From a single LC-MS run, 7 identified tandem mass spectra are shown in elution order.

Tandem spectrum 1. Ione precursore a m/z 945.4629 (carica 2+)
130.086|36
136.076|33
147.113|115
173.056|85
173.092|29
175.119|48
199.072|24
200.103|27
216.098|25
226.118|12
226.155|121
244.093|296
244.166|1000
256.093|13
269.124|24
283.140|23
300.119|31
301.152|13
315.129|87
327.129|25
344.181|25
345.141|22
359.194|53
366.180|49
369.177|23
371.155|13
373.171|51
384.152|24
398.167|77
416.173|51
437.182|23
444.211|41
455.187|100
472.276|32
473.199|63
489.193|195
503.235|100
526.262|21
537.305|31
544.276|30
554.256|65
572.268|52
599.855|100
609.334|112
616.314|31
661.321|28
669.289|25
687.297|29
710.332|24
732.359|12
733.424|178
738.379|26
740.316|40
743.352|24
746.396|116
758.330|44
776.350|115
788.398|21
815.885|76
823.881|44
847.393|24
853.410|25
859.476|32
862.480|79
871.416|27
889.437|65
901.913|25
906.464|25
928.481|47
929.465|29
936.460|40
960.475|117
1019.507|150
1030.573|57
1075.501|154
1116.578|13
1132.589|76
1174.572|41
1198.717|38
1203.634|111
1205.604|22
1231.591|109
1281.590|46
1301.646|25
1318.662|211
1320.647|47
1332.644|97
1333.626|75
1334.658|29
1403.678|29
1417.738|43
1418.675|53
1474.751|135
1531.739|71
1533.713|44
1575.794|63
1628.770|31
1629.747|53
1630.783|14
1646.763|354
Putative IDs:
1) DGAATGVDAIC(+57.02)IHHLDPK, almost certain
Peak identities: y1 = 147.113 | y2 = 244.166 | y3 = 359.194 | y4 = 472.276 | y5 = 609.334 | y6 = 746.396 | y7 = 859.476 | y8 = 1019.507 | y9 = 1132.589 | y10 = 1203.634 | y11 = 1318.662 | y12 = 1417.738 | y13 = 1474.751 | y14 = 1575.794 | y14++ = 788.398 | b2 = 173.056 | b3 = 244.093 | b4 = 315.129 | b5 = 416.173 | b6 = 473.199 | b7 = 572.268 | b8 = 687.297 | b9 = 758.330 | b10 = 871.416 | b13 = 1281.590 | b15 = 1531.739 | b16 = 1646.763 | b16++ = 823.881 | y1-NH3 = 130.086 | y2-H2O = 226.155 | y11-NH3 = 1301.646 | b5-H2O = 398.167 | b6-H2O = 455.187 | b7-H2O = 554.256 | b8-H2O = 669.289 | b9-H2O = 740.316 | b10-H2O = 853.410 | b16-H2O = 1628.770 | a3 = 216.098 | a7 = 544.276 | precursor-H2O++ = 936.460 | AT internal = 173.092 | GAA internal = 200.103 | GAAT internal = 301.152 | HLD internal = 366.180 | TGVD internal = 373.171 | HHLD internal = 503.235

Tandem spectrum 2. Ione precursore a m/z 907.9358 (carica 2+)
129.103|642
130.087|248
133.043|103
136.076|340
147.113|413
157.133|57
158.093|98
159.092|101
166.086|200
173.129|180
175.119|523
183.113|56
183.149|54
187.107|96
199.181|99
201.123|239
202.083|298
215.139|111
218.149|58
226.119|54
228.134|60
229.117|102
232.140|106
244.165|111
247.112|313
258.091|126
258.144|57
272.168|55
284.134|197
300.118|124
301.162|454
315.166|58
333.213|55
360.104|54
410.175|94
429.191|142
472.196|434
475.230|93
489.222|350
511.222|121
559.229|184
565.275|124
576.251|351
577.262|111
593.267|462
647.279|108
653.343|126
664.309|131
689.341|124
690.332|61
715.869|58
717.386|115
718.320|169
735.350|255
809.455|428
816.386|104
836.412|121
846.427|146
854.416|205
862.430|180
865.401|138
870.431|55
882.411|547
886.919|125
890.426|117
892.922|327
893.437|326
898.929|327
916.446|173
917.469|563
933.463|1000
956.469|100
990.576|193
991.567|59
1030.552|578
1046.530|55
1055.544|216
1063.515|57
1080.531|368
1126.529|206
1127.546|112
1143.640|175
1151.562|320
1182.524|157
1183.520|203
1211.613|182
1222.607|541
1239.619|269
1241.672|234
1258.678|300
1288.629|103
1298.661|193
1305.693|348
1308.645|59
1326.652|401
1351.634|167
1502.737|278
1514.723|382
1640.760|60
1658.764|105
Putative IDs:
1) SGRYEAAFPFLSPC(+57.02)GR, almost certain
Peak identities: y1 = 175.119 | y2 = 232.140 | y4 = 489.222 | y5 = 576.251 | y6 = 689.341 | y7 = 836.412 | y8 = 933.463 | y9 = 1080.531 | y10 = 1151.562 | y11 = 1222.607 | y12 = 1351.634 | y13 = 1514.723 | b3 = 301.162 | b5 = 593.267 | b6 = 664.309 | b7 = 735.350 | b8 = 882.411 | b10 = 1126.529 | b11 = 1239.619 | b12 = 1326.652 | b15 = 1640.760 | y1-NH3 = 158.093 | y4-NH3 = 472.196 | y5-NH3 = 559.229 | y8-NH3 = 916.446 | y9-NH3 = 1063.515 | b3-NH3 = 284.134 | b6-NH3 = 647.279 | b7-NH3 = 718.320 | b8-NH3 = 865.401 | b12-H2O = 1308.645 | a5 = 565.275 | a8 = 854.416 | a12 = 1298.661 | precursor-H2O++ = 898.929 | LS-CO internal = 173.129 | LS-H2O internal = 183.113 | LS internal = 201.123 | PC(+57.02) internal = 258.091 | C(cam) immonium = 133.043 | Y immonium = 136.076

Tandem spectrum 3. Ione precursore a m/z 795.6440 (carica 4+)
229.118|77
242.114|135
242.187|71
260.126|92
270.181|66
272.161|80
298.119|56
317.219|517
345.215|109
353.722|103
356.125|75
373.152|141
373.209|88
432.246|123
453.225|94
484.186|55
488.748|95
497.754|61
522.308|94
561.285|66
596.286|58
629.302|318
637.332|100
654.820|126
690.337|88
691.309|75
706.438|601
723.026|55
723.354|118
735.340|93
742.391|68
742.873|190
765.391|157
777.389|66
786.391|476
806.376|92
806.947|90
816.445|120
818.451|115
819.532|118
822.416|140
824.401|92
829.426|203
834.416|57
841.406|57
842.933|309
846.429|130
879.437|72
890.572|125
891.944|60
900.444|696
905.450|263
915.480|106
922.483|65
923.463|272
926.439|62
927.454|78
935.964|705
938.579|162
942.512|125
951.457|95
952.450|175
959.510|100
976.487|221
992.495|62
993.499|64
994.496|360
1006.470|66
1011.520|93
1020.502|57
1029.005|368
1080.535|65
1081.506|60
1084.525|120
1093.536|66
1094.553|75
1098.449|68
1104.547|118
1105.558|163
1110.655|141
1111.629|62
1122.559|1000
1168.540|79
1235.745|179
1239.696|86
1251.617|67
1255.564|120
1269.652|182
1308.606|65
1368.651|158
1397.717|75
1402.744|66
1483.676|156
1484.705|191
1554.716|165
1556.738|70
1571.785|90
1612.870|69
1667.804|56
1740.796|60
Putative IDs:
1) AVTLHDQGTAQWADLSSQFYLREEDIGK at M+1, highly likely
Peak identities: y3 = 317.219 | y4 = 432.246 | y5 = 561.285 | y6 = 690.337 | y7 = 846.429 | y8 = 959.510 | y10 = 1269.652 | y11 = 1397.717 | y12++ = 742.873 | y13 = 1571.785 | y13++ = 786.391 | y14++ = 842.933 | y15++ = 900.444 | y16++ = 935.964 | b3 = 272.161 | b5 = 522.308 | b6 = 637.332 | b7 = 765.391 | b8 = 822.416 | b9 = 923.463 | b10 = 994.496 | b10++ = 497.754 | b11 = 1122.559 | b12++ = 654.820 | b19++ = 1029.005 | y9-NH3 = 1105.558 | y13-H2O++ = 777.389 | y14-NH3++ = 834.416 | y15-NH3++ = 891.944 | y16-NH3++ = 927.454 | y17-NH3++ = 1020.502 | y18-NH3++ = 1084.525 | b9-H2O = 905.450 | b9-H2O++ = 453.225 | b10-H2O = 976.487 | b10-H2O++ = 488.748 | b11-H2O = 1104.547 | DL internal = 229.118 | WAD internal = 373.152

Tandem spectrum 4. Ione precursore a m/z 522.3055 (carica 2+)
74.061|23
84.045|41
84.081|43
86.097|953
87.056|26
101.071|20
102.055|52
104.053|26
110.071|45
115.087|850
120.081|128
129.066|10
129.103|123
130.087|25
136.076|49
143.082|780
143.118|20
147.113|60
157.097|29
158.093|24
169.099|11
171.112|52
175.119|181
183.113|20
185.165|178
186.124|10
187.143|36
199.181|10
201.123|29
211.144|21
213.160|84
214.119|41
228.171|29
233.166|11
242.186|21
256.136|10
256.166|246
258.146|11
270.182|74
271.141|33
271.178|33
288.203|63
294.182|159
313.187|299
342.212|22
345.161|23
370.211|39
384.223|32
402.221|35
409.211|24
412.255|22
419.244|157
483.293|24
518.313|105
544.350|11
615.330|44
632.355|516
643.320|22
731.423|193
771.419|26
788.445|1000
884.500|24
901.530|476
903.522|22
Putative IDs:
1) (+43.01)-VLGVNVMLR, almost certain
Peak identities: y1 = 175.119 | y2 = 288.203 | y3 = 419.244 | y4 = 518.313 | y5 = 632.355 | y6 = 731.423 | y7 = 788.445 | y8 = 901.530 | b1 = 143.082 | b2 = 256.166 | b3 = 313.187 | b4 = 412.255 | y1-NH3 = 158.093 | y2-NH3 = 271.178 | y3-NH3 = 402.221 | y5-NH3 = 615.330 | y7-NH3 = 771.419 | y8-NH3 = 884.500 | a1 = 115.087 | a2 = 228.171 | GV-CO internal = 129.103 | LG-CO internal = 143.118 | GV internal = 157.097 | LG internal = 171.112 | VN-CO internal = 186.124 | VN internal = 214.119 | LGV internal = 270.182 | GVN internal = 271.141 | NVM internal = 345.161 | GVNV internal = 370.211 | LGVN internal = 384.223 | L/I immonium = 86.097 | N immonium = 87.056 | M immonium = 104.053

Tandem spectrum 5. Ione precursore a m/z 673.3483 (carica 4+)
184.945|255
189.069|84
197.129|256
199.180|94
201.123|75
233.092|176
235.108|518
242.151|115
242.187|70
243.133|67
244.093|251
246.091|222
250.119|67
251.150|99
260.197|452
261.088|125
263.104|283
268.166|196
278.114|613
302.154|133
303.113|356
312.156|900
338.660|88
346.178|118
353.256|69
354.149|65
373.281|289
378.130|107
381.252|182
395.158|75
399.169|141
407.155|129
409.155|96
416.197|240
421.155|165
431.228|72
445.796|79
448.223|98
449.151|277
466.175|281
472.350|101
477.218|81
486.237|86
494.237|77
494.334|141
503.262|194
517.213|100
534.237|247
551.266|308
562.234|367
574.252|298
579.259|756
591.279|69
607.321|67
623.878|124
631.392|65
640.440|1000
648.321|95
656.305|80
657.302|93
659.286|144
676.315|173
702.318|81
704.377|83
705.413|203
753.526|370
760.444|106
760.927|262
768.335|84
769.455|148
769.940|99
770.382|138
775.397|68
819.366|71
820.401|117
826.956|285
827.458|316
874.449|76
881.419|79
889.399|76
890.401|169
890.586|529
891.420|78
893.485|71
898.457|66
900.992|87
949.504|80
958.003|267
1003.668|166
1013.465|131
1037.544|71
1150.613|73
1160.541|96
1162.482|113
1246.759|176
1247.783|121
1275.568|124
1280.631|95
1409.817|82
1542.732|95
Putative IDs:
1) YNMGLPVDFDQYNELHLPAVILK at M+1, highly likely
Peak identities: y2 = 260.197 | y3 = 373.281 | y4 = 472.350 | y6 = 640.440 | y7 = 753.526 | y8 = 890.586 | y8++ = 445.796 | y9 = 1003.668 | y11 = 1246.759 | y11++ = 623.878 | y12 = 1409.817 | y12++ = 705.413 | y14++ = 826.956 | y16++ = 958.003 | y18+++ = 704.377 | b2 = 278.114 | b3 = 409.155 | b4 = 466.175 | b5 = 579.259 | b6 = 676.315 | b8 = 890.401 | y2-H2O = 242.187 | y13-H2O++ = 760.444 | y13-NH3++ = 760.927 | b2-NH3 = 261.088 | b4-NH3 = 449.151 | b5-NH3 = 562.234 | b6-NH3 = 659.286 | a2 = 250.119 | a5 = 551.266 | a6 = 648.321 | MG internal = 189.069 | PV internal = 197.129 | DF-CO internal = 235.108 | EL internal = 243.133 | DQ internal = 244.093 | NM internal = 246.091 | LH internal = 251.150 | DF internal = 263.104 | GLP internal = 268.166 | MGL internal = 302.154 | NMG internal = 303.113 | PVD internal = 312.156 | DFD internal = 378.130 | LPAV internal = 381.252 | DQY internal = 407.155 | NMGL internal = 416.197 | NELH internal = 494.237 | PAVIL internal = 494.334 | PVDFD internal = 574.252 | y14++ isotope = 827.458

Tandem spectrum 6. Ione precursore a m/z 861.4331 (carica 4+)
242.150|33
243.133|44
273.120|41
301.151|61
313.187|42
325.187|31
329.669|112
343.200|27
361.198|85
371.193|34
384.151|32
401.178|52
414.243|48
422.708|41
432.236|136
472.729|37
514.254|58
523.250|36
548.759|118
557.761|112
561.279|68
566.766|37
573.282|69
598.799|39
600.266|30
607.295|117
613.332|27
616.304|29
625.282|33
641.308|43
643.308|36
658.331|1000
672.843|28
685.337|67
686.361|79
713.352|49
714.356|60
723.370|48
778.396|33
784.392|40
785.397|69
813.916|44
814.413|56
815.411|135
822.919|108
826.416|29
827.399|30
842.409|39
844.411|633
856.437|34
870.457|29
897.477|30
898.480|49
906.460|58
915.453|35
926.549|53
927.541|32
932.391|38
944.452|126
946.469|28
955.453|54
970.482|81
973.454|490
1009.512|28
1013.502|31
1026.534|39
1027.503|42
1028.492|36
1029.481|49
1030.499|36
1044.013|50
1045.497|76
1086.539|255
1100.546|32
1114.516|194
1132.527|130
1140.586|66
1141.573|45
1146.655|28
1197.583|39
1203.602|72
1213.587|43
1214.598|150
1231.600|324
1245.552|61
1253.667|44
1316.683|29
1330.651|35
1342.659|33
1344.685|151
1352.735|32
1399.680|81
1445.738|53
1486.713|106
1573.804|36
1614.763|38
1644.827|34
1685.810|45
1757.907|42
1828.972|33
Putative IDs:
1) LRGMDLEETSVLTQALAQSGQQLEWPEAWR, almost certain
Peak identities: y2 = 361.198 | y3 = 432.236 | y4 = 561.279 | y5 = 658.331 | y5++ = 329.669 | y6 = 844.411 | y6++ = 422.708 | y7 = 973.454 | y8 = 1086.539 | y9 = 1214.598 | y10 = 1342.659 | y11 = 1399.680 | y12 = 1486.713 | y13 = 1614.763 | y14 = 1685.810 | b5 = 573.282 | b6 = 686.361 | b7 = 815.411 | b8 = 944.452 | b8++ = 472.729 | b9 = 1045.497 | b9++ = 523.250 | b10 = 1132.527 | b10++ = 566.766 | b11 = 1231.600 | b11++ = 616.304 | b12 = 1344.685 | b12++ = 672.843 | b13 = 1445.738 | b13++ = 723.370 | b14 = 1573.804 | b15 = 1644.827 | b15++ = 822.919 | b16 = 1757.907 | y5-NH3 = 641.308 | y9-H2O++ = 598.799 | b9-H2O++ = 514.254 | b10-H2O = 1114.516 | b10-H2O++ = 557.761 | b11-H2O = 1213.587 | b11-H2O++ = 607.295 | b14-H2O++ = 778.396 | b15-H2O++ = 813.916 | b15-NH3++ = 814.413 | b16-H2O++ = 870.457 | b17-NH3++ = 906.460 | a11 = 1203.602 | a12 = 1316.683 | QL internal = 242.150 | LE internal = 243.133 | QSG internal = 273.120 | TQA internal = 301.151 | QAL internal = 313.187 | LTQ-H2O internal = 325.187 | LTQ internal = 343.200 | QLE internal = 371.193 | QSGQ internal = 401.178

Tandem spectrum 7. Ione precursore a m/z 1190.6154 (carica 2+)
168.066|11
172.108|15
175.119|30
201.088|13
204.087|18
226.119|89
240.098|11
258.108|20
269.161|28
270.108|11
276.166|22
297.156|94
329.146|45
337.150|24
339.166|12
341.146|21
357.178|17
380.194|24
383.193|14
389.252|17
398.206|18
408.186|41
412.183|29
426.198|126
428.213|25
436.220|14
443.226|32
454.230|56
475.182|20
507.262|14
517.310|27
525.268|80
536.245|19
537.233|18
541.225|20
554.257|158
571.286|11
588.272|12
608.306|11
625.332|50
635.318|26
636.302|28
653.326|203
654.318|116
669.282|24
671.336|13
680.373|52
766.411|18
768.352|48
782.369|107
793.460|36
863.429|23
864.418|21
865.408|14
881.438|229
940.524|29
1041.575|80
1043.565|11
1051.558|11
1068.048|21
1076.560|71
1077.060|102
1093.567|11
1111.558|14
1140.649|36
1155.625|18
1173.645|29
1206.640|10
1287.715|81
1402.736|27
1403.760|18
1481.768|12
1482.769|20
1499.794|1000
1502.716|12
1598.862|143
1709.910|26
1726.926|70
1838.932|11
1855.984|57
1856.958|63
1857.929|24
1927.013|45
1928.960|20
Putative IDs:
1) LDPGAAEQVPDFVTFLYQITR, almost certain
Peak identities: y1 = 175.119 | y2 = 276.166 | y3 = 389.252 | y4 = 517.310 | y5 = 680.373 | y6 = 793.460 | y7 = 940.524 | y8 = 1041.575 | y9 = 1140.649 | y10 = 1287.715 | y11 = 1402.736 | y12 = 1499.794 | y13 = 1598.862 | y14 = 1726.926 | y16 = 1927.013 | y19++ = 1076.560 | b4 = 383.193 | b5 = 454.230 | b6 = 525.268 | b7 = 654.318 | b8 = 782.369 | b9 = 881.438 | y12-NH3 = 1482.769 | y14-NH3 = 1709.910 | y15-NH3 = 1838.932 | y19-NH3++ = 1068.048 | b5-H2O = 436.220 | b6-H2O = 507.262 | b7-H2O = 636.302 | b9-H2O = 863.429 | b9-NH3 = 864.418 | AE internal = 201.088 | PGA internal = 226.119 | EQ-H2O internal = 240.098 | EQ internal = 258.108 | DPG internal = 270.108 | PGAA internal = 297.156 | AEQ internal = 329.146 | EQV-H2O internal = 339.166 | DPGA internal = 341.146 | EQV internal = 357.178 | PGAAE internal = 426.198 | AEQV internal = 428.213 | PGAAEQ internal = 554.257 | y19++ isotope = 1077.060

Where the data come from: The sample was obtained from Homo sapiens. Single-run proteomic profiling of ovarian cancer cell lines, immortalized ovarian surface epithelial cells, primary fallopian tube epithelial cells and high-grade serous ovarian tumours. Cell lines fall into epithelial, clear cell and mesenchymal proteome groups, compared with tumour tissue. Sample conditions: material: high-grade serous ovarian tumour tissue; clinical group: high-grade serous ovarian cancer. Digested with trypsin. The experiment used HCD for fragmentation.